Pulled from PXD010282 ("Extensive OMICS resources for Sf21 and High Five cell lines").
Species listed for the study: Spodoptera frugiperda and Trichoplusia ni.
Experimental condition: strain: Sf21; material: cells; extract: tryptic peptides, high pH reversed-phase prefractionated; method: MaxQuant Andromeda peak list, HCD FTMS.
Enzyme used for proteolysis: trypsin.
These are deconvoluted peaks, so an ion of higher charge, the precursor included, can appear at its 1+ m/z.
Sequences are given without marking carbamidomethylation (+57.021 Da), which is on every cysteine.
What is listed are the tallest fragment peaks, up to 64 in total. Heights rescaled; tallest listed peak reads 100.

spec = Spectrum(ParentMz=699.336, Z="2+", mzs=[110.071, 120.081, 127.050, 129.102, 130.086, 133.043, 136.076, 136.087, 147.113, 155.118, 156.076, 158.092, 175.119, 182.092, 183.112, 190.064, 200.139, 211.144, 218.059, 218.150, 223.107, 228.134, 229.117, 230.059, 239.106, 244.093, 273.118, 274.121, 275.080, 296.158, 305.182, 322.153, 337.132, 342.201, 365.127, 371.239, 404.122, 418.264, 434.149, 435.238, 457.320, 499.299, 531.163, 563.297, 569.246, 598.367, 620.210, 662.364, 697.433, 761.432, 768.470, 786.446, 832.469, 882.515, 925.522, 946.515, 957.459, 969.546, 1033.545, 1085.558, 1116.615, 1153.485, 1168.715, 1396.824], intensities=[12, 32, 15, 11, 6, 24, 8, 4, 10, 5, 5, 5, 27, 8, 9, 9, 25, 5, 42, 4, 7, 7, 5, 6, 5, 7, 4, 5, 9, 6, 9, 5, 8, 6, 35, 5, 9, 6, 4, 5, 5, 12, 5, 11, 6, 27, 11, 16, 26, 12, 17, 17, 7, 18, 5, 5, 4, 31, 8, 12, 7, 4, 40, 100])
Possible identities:
#1 CGFSNAVVQIM[Oxidation]R - near certain
Mods: oxidation on M11
Formula: C58H96N18O18S2
Monoisotopic mass: 1396.6591 Da
Explained intensity: 50%
Cleavages seen: 10 of 11
Neutral mass: 1396.657 Da
Assignments:
- imm(F), 120.081
- a1, 133.043
- y1-NH3, 158.092
- y1, 175.119
- a2, 190.064
- b2, 218.059
- SNA internal, 273.118
- y2, 322.153
- a3, 337.132
- b3, 365.127
- y3-CH4SO, 371.239
- b4-H2O, 434.149
- y3, 435.238
- y4-CH4SO, 499.299
- y4, 563.297
- y5-CH4SO, 598.367
- b6-NH3, 620.210
- y5, 662.364
- y6-CH4SO, 697.433
- y6, 761.432
- y7-CH4SO, 768.470
- y7, 832.469
- y8-CH4SO, 882.515
- y8, 946.515
- y9-CH4SO, 969.546
- y9, 1033.545
- y10-CH4SO, 1116.615